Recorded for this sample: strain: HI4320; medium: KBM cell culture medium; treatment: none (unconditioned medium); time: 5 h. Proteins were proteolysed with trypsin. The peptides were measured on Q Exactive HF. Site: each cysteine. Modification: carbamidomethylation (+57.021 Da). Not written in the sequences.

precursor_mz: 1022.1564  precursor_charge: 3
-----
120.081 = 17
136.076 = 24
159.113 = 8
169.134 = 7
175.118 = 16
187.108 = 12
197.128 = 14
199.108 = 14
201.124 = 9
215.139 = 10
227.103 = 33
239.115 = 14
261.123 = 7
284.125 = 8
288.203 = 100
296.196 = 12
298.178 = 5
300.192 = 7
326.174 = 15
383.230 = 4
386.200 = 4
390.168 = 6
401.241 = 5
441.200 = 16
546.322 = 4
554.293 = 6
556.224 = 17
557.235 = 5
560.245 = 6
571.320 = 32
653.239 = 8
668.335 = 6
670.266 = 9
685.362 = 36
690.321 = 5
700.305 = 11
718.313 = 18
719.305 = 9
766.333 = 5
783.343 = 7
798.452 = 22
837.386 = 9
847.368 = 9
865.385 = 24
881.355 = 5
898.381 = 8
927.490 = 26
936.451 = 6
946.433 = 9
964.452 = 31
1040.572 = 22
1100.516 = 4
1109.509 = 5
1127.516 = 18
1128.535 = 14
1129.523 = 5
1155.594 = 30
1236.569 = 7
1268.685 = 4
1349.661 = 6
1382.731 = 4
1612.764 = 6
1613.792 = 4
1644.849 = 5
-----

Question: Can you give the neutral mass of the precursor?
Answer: 3063.447 Da, from (m/z − 1.00728) × 3.

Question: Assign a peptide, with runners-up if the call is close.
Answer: HTSFSSAFVYPEVDDNIDIEINPADLR
Reliability: near certain, 99%
Alternative assignments: n/a

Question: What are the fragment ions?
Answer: {"120.081": "Imm-F", "136.076": "Imm-Y", "175.118": "y1", "199.108": "internal PE-CO", "227.103": "internal PE", "239.115": "b2", "261.123": "internal YP", "284.125": "internal PAD", "288.203": "y2", "326.174": "internal PEV", "386.200": "y3-NH3", "390.168": "internal YPE", "441.200": "internal PEVD", "554.293": "y5-NH3", "556.224": "internal PEVDD", "560.245": "b5", "571.320": "y5", "668.335": "y6-NH3", "670.266": "internal PEVDDN", "685.362": "y6", "690.321": "a7", "700.305": "b7-H2O", "718.313": "b7", "798.452": "y7", "837.386": "a8", "847.368": "b8-H2O", "865.385": "b8", "927.490": "y8", "936.451": "a9", "946.433": "b9-H2O", "964.452": "b9", "1040.572": "y9", "1109.509": "b10-H2O", "1127.516": "b10", "1155.594": "y10", "1268.685": "y11", "1382.731": "y12"}

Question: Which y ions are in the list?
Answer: y1, y2, y5, y6, y7, y8, y9, y10, y11 and y12.

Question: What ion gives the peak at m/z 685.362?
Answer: Peak m/z 685.362 -> y6: the last 6 residues (NPADLR), charge 1+.

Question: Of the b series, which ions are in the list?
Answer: b2, b5, b7, b8, b9 and b10.

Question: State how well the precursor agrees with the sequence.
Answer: m/z (calc) = 1022.1560; error = +0.4 ppm.